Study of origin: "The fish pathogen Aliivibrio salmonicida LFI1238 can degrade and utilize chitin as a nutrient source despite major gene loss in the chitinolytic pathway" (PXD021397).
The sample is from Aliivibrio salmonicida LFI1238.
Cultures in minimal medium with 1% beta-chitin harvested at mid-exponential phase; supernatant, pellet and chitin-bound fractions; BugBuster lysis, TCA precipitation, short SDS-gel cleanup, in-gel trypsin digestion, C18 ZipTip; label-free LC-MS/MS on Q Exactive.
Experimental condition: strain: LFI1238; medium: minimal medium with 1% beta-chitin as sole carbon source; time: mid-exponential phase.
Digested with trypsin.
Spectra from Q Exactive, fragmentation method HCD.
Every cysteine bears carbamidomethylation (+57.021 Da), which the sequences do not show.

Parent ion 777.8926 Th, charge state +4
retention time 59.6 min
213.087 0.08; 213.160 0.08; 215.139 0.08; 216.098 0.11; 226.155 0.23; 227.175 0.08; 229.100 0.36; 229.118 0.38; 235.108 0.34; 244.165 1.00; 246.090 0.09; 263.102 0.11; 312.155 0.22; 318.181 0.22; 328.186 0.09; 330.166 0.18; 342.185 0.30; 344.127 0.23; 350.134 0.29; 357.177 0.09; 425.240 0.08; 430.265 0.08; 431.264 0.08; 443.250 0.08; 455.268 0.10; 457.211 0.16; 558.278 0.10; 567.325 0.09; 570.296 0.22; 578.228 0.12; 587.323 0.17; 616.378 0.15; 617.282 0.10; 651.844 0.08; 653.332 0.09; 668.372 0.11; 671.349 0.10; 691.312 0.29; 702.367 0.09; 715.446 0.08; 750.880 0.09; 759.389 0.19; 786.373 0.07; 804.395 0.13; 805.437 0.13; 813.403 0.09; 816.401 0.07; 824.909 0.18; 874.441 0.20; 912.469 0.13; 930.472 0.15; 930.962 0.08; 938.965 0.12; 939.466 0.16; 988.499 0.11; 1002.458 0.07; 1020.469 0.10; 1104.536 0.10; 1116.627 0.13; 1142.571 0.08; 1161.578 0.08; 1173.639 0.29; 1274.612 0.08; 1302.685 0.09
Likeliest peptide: SFDPMIIDTLVEVMNTEGPTLHTHSVPK [99%]
Modifications: none | Theoretical neutral mass: 3107.5308 Da | Bonds covered: 19 of 27 | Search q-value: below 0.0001 | From protein: Glutathione reductase (gor, B6EP79) | Location: 205-232 | Organism: Aliivibrio salmonicida | Order not shown by the fragments: S1-F2, P4-M5, D8-T9, G18-L21, S25-V26, P27-K28
Assigned peaks: internal-DP 213.087, internal-LV 213.160, internal-TL 215.139, internal-NT 216.098, y2-H2O 226.155, internal-II 227.175, internal-PM 229.100, internal-ID 229.118, b2 235.108, y2 244.165, internal-MN 246.090, internal-FD 263.102, internal-IDT-H2O 312.155, internal-VEV 328.186, internal-IDT 330.166, internal-PMI 342.185, internal-DPM 344.127, b3 350.134, y4 430.265, internal-IIDT 443.250, internal-PMII 455.268, internal-DPMI 457.211, y5 567.325, internal-PMIID 570.296, b5 578.228, y11 2+ 587.323, y12 2+ 651.844, y6 668.372, b6 691.312, y13 2+ 702.367, y14-NH3 2+ 750.880, y14 2+ 759.389, b7 804.395, y7 805.437, y15-NH3 2+ 816.401, y15 2+ 824.909, y16 2+ 874.441, y17 2+ 938.965, y17 2+ isotope 939.466, y18 2+ 988.499, b9-H2O 1002.458, b9 1020.469, y11 1173.639, y12 1302.685